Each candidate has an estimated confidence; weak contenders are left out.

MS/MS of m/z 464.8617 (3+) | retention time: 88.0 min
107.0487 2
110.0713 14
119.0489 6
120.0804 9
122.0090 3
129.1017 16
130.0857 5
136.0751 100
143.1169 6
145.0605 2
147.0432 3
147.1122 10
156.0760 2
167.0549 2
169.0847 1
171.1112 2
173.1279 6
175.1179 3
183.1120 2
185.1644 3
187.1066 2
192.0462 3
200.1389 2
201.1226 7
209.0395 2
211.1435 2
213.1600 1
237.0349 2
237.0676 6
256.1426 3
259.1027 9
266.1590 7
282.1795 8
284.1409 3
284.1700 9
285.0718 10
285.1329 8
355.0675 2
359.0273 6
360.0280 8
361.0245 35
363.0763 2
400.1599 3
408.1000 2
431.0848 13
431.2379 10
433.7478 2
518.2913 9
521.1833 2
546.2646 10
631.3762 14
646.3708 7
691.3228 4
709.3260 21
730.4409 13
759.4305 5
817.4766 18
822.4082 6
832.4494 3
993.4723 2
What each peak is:
- imm H, 110.0713
- imm F, 120.0804
- y1-H2O+, 129.1017
- y1-NH3+, 130.0857
- imm Y, 136.0751
- int(SG), 145.0605
- y1+, 147.1122
- int(C[Methylthio]S-CO), 209.0395
- int(C[Methylthio]S), 237.0349
- int(SGN), 259.1027
- y2-H2O+, 266.1590
- y2+, 284.1700
- a2+, 285.0718
- int(FH), 285.1329
- int(DFH), 400.1599
- int(C[Methylthio]SGN), 408.1000
- y3+, 431.2379
- y4+, 546.2646
- y5+, 709.3260
- y6+, 822.4082
- y8+, 993.4723
Assignment: YC[Methylthio]SGNIYDFHK
Conf.: 0.99
Next best: none found
Elemental formula: C62H85N15O18S2
Calculated monoisotopic mass: 1391.5638 Da
Precursor error: -0.4 ppm
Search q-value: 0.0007
Source protein: Nucleoporin NUP192 (NUP192, P47054)
Location: 1231-1241
Taxon: Saccharomyces cerevisiae
Precursor neutral mass: 1391.563 Da
Another precursor seems to contribute: ISVIETIR/2 at m/z 465.79, with y1+ 175.1179, b2+ 201.1226, y4+ 518.2913, y5+ 631.3762, y6+ 730.4409, y7+ 817.4766

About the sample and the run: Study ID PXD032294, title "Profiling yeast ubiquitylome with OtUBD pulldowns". In terms of species, the sample is from Saccharomyces cerevisiae. Conditions of this sample: material: whole cell lysate, affinity pulldown eluate; medium: YPD; time: mid-exponential phase. Proteins were subjected to digestion with trypsin. The instrument was Q Exactive.